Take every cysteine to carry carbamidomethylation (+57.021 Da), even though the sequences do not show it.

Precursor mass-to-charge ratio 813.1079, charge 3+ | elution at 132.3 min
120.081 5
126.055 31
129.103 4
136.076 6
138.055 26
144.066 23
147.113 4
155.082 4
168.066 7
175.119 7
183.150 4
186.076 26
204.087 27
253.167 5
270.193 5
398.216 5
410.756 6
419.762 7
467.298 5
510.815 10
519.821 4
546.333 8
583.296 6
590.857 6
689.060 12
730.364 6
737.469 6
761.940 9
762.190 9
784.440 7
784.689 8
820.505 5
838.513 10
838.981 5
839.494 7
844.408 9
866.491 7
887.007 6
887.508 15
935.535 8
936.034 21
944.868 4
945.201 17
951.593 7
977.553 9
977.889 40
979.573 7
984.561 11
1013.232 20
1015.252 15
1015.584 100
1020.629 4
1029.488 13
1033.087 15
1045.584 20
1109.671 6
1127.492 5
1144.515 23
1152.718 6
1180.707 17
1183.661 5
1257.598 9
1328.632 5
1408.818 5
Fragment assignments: 120.081 (imm F); 129.103 (y1-H2O); 147.113 (y1); 175.119 (b3-H2O 2+); 253.167 (b2-NH3); 270.193 (b2); 398.216 (y4); 410.756 (b8-H2O 2+); 419.762 (b8 2+); 467.298 (b9-H2O 2+); 510.815 (b10-H2O 2+); 519.821 (b10 2+); 546.333 (b11-H2O 2+); 583.296 (y6); 590.857 (b12 2+); 730.364 (y7); 737.469 (b7); 820.505 (b8-H2O); 838.513 (b8); 844.408 (y8); 951.593 (b9); 1020.629 (b10-H2O); 1029.488 (y10); 1109.671 (b11); 1127.492 (y11-NH3); 1144.515 (y11); 1152.718 (a12); 1180.707 (b12); 1257.598 (y12); 1328.632 (y13); 1408.818 (b14)
Candidate sequences:
#1 LRPGVTLTLSAAIDGQNFNAGGHK - firm, 99%
Modifications: none
Chemical formula: C106H173N33O33
Calculated mass: 2436.2874 Da
Matched intensity: 29%
Bond coverage: 14 of 23
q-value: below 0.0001
Neutral mass: 2436.302 Da

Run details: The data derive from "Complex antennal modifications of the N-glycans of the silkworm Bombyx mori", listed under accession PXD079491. Sample: Bombyx mori. Conditions of this sample: extract: HILIC glycopeptide enrichment, trypsin in-solution digest. The proteins underwent trypsin digestion. How were the spectra acquired? On Q Exactive HF, using HCD.